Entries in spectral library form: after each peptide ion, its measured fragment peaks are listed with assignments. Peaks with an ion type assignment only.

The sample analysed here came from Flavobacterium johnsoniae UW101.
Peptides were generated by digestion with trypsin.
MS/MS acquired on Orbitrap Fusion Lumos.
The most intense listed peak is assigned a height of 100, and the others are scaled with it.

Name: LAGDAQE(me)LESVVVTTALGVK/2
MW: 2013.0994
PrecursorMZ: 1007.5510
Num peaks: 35
157.133 39 a2
185.128 40 b2
200.102 52 AQ internal
229.154 20 y2-17
242.149 18 b3
243.133 16 LE internal
244.092 89 AGD internal
246.180 13 y2
272.123 19 QE(me) internal
286.175 15 y3-17
303.202 64 y3
315.129 69 DAQ internal
329.181 12 a4
343.160 38 AQE(me) internal
357.175 45 b4
367.196 12 QE(me)L-18 internal
372.150 16 GDAQ internal
385.206 13 QE(me)L internal
400.217 35 a5
415.217 19 ESVV internal
416.285 68 y4
428.212 31 b5
487.322 49 y5
556.269 17 b6
588.369 65 y6
689.416 83 y7
699.325 23 b7
788.484 70 y8
887.552 81 y9
986.619 23 y10
1073.651 85 y11
1184.680 16 y12-18
1202.693 100 y12
1315.774 72 y13
1458.832 40 y14
Posterior probability: 0.90